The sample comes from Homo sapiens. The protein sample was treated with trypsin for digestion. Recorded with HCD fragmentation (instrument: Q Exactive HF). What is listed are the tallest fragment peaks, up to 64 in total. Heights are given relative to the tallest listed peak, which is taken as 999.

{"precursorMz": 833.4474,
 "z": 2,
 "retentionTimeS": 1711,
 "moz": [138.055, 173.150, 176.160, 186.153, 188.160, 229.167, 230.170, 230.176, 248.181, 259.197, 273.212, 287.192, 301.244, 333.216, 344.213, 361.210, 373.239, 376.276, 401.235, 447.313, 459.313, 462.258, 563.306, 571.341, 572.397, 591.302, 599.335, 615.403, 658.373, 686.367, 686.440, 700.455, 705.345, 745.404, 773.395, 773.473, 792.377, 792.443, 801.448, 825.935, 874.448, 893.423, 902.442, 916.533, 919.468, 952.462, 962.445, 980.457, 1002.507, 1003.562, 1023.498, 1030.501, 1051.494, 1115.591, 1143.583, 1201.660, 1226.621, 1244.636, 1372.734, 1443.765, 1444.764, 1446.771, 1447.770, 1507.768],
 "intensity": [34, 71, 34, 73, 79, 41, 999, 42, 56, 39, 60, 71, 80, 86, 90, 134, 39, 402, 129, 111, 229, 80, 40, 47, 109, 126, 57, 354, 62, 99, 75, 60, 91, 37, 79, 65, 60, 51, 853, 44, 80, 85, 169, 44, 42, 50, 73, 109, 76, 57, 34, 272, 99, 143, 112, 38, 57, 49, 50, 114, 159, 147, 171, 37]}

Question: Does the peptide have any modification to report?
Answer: Yes, the following: a TMT 6/10/11-plex tag on the N-terminus, oxidation on M11 and a TMT 6/10/11-plex tag on K12.

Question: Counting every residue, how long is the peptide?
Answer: It has 12 residues.

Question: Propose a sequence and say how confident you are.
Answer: (tmt)-GGGPTSSEQIM(ox)K(tmt)
Posterior probability: 98%

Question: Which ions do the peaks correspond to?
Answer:
intact tag: 230.170
a1: 259.197
b1: 287.192
b2: 344.213
a3: 373.239
y1: 376.276
b3: 401.235
y2-CH4SO: 459.313
a5: 571.341
y3-CH4SO: 572.397
b5: 599.335
a6: 658.373
b6: 686.367
y4-CH4SO: 700.455
a7: 745.404
b7: 773.395
p-CH4SO^2: 801.448
a8: 874.448
b8: 902.442
y6-CH4SO: 916.533
a9: 1002.507
y7-CH4SO: 1003.562
b9: 1030.501
a10: 1115.591
b10: 1143.583
y9-CH4SO: 1201.660
b11-CH4SO: 1226.621
Apparently also in the isolation window: (tmt)-MTENSTSAPAAK(tmt) (2+, m/z 833.45): y2 447.313, b2 462.258, b3 591.302, y4 615.403, y5 686.440, b4 705.345, y6 773.473, b5 792.377, b6 893.423, b7 980.457, b8 1051.494